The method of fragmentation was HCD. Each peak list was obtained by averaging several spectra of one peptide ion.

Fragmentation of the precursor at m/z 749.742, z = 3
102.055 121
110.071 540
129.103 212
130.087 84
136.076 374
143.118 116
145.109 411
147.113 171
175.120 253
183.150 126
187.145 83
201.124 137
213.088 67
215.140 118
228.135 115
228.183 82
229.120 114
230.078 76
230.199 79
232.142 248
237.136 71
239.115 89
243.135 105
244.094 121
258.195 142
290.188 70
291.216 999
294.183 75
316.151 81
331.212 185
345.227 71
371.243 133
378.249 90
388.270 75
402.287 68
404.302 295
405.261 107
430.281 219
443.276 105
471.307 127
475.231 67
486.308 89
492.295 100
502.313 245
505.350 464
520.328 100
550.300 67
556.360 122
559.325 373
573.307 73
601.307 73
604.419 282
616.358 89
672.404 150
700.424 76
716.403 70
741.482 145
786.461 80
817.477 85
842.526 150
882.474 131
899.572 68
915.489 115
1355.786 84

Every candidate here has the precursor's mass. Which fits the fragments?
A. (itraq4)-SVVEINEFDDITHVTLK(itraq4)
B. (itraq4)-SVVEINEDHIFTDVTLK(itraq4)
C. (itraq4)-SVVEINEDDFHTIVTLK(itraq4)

Answer: A, (itraq4)-SVVEINEFDDITHVTLK(itraq4). Matched b and y ions: 13 for A, 11 for B and 11 for C.

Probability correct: 0.99
Peak annotations: 102.055 E immonium, 110.071 H immonium, 145.109 cleaved tag, 187.145 int. IT-CO, 201.124 int. VT, 215.140 int. IT, 228.135 int. IN, 229.120 int. VE, 232.142 b1, 237.136 int. HV, 239.115 int. TH, 243.135 int. EI, 244.094 int. NE, 291.216 y1, 331.212 b2, 371.243 y5++, 402.287 a3, 404.302 y2, 430.281 b3, 505.350 y3, 559.325 b4, 604.419 y4, 672.404 b5, 741.482 y5, 842.526 y6, 915.489 b7